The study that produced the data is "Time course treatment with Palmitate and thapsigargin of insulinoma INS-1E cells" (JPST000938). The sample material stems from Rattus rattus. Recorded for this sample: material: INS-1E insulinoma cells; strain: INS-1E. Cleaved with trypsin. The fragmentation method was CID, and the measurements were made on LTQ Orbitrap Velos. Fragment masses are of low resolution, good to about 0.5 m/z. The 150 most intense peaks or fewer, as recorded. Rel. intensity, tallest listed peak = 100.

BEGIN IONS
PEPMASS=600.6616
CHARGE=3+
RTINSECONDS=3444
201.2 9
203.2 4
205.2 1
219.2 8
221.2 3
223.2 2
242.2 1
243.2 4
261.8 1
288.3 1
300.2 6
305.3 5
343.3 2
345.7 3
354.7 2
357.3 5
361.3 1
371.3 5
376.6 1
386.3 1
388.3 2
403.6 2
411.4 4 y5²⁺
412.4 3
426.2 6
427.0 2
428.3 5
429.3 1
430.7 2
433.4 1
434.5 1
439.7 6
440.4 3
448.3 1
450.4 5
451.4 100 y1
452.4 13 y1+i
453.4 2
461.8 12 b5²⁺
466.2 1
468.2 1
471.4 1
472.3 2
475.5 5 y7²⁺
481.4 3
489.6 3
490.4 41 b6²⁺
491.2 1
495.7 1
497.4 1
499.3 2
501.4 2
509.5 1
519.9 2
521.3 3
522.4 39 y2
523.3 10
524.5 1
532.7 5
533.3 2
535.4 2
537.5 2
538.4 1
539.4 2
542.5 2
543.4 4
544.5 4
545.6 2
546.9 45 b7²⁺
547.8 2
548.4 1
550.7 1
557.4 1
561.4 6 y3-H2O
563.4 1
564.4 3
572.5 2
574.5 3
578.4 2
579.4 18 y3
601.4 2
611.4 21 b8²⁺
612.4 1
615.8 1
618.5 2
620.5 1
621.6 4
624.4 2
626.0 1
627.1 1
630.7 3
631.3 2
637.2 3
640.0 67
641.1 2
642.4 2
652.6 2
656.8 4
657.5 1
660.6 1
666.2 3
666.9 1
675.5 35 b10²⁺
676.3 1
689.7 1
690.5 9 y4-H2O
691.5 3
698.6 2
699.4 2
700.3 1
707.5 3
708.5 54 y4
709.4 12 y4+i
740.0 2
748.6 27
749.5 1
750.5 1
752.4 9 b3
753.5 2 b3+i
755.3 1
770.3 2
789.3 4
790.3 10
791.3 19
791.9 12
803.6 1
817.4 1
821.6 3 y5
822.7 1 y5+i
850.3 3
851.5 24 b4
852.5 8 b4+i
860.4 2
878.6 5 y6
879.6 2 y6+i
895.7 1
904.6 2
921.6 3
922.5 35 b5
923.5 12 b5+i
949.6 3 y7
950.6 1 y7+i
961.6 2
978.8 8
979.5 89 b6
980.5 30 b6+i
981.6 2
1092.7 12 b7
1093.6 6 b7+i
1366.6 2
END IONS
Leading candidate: [iTRAQ8plex]-W[Dioxidation]NDVAGLEGAK[iTRAQ8plex]
Estimated confidence: 0.90
PTMs: an iTRAQ 8-plex tag on the N-terminus, dioxidation on W1 and an iTRAQ 8-plex tag on K11 | Elemental formula: C65[13C]14H126N20[15N]2O25 | Precursor error: -2.5 ppm | Protein match: Vacuolar protein sorting-associated protein 4A (Vps4a, Q793F9)